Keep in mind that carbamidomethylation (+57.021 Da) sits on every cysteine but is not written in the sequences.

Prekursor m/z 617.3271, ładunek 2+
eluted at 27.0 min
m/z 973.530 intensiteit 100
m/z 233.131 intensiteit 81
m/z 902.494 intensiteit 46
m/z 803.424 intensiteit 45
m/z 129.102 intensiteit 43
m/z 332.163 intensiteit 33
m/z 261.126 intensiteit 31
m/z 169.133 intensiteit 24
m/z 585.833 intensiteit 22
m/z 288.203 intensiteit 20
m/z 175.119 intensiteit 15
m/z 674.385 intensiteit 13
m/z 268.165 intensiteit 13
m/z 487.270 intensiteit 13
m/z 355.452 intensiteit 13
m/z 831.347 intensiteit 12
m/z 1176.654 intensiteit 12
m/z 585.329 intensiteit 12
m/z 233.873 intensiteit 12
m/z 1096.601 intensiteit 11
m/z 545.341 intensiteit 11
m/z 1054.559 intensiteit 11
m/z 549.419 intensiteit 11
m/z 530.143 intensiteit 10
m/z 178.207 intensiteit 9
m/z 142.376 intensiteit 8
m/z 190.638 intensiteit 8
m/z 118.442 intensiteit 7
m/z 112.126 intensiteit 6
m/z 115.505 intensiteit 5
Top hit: M[+15.9949]IAVEEKEIR
Confidence in the match: 99%
Mods: oxidation on M1
Calculated mass: 1232.6435 Da
Precursor error: -3.1 ppm
Matched intensity: 66%
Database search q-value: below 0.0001
Measured neutral mass: 1232.640 Da
Peaks accounted for: 175.119 is y1, 233.131 is a2, 261.126 is b2, 268.165 is b3-CH4SO, 288.203 is y2, 332.163 is b3, 487.270 is y8++, 545.341 is y4, 585.329 is p-CH4SO++, 674.385 is y5, 803.424 is y6, 902.494 is y7, 973.530 is y8

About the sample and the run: The sample analysed here came from Flavobacterium johnsoniae UW101. Recorded for this sample: strain: UW101; extract: SDS-PAGE gel bands, trypsin digest. Protease used: trypsin. The data come from Orbitrap Fusion Lumos.